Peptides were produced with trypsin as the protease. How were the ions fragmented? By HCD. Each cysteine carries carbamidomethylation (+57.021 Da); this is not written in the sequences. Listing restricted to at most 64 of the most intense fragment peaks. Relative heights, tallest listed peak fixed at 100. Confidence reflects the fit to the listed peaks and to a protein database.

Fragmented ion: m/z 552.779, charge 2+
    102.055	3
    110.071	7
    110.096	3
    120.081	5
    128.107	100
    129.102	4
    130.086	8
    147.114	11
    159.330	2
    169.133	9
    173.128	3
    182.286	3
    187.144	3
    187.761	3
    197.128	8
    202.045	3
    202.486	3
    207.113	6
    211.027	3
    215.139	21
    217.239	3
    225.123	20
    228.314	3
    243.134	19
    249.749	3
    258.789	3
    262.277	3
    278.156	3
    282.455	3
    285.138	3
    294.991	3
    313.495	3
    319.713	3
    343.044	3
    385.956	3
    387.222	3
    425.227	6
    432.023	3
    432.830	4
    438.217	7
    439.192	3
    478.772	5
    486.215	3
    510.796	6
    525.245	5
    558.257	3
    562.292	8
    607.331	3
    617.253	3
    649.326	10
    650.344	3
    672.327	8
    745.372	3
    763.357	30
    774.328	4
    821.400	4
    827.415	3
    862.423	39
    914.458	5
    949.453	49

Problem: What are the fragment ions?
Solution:
147.11: y1
278.16: y2
425.23: y3
763.36: y6
862.42: y7
949.45: y8
243.13: b2
827.42: b7
129.10: y1-H2O
130.09: y1-NH3
225.12: b2-H2O
128.11: a1
215.14: a2
285.14: int(HF)
110.07: immonium H
120.08: immonium F

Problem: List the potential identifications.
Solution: (ac)-LSVNSHFMK, near certain, 99%